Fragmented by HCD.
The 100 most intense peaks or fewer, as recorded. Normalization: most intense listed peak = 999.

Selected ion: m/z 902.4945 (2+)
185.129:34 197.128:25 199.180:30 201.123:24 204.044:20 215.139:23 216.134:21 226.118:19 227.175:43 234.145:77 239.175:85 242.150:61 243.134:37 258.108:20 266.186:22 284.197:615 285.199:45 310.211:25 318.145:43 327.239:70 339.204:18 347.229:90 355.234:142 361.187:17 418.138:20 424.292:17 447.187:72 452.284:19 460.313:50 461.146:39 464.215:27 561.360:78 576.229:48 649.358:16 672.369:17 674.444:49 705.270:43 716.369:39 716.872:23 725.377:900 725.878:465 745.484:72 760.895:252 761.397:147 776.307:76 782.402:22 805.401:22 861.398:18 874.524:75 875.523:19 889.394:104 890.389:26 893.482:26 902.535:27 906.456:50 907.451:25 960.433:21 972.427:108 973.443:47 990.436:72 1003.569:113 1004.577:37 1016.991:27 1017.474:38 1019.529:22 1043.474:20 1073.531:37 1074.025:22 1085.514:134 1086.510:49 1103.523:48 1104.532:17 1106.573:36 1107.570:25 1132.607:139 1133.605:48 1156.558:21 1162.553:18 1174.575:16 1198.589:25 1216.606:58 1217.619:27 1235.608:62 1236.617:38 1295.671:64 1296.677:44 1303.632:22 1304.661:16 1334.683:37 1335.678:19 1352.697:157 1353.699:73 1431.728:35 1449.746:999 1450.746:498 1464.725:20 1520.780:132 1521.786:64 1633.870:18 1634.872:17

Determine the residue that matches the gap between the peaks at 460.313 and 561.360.
A gap of 101.047 fits threonine (T), residue mass 101.048.

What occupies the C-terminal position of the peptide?
Residue: lysine (K).

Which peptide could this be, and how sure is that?
GIIAPGYEEEALTILSK [0.99]

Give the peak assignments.
* 185.129 = internal IA
* 197.128 = internal LT-H2O
* 199.180 = internal II-CO
* 201.123 = internal LS
* 215.139 = internal LT
* 216.134 = y2-H2O
* 226.118 = internal APG
* 227.175 = internal II
* 234.145 = y2
* 266.186 = b3-H2O
* 284.197 = b3
* 285.199 = b3 iso1
* 318.145 = internal PGY
* 327.239 = a4
* 339.204 = internal IAPG
* 347.229 = y3
* 355.234 = b4
* 424.292 = a5
* 447.187 = internal PGYE
* 452.284 = b5
* 460.313 = y4
* 561.360 = y5
* 576.229 = internal PGYEE
* 672.369 = b7
* 674.444 = y6
* 705.270 = internal PGYEEE
* 716.369 = y13-H2O²⁺
* 716.872 = y13-H2O²⁺ iso1
* 725.377 = y13²⁺
* 725.878 = y13²⁺ iso1
* 745.484 = y7
* 760.895 = y14²⁺
* 761.397 = y14²⁺ iso1
* 874.524 = y8
* 875.523 = y8 iso1
* 893.482 = precursor-H2O²⁺
* 1003.569 = y9
* 1004.577 = y9 iso1
* 1132.607 = y10
* 1133.605 = y10 iso1
* 1295.671 = y11
* 1296.677 = y11 iso1
* 1334.683 = y12-H2O
* 1335.678 = y12-H2O iso1
* 1352.697 = y12
* 1353.699 = y12 iso1
* 1431.728 = y13-H2O
* 1449.746 = y13
* 1450.746 = y13 iso1
* 1520.780 = y14
* 1521.786 = y14 iso1
* 1633.870 = y15
* 1634.872 = y15 iso1

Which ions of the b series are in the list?
b3, b4, b5 and b7.

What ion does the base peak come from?
The peak at m/z 1449.746 is y13: the last 13 residues (PGYEEEALTILSK), charge 1+.

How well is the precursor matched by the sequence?
Calculated m/z 902.4906 implies an error of +4.4 ppm.

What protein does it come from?
Bifunctional purine biosynthesis protein ATIC (ATIC, P31939), residues 340 to 356.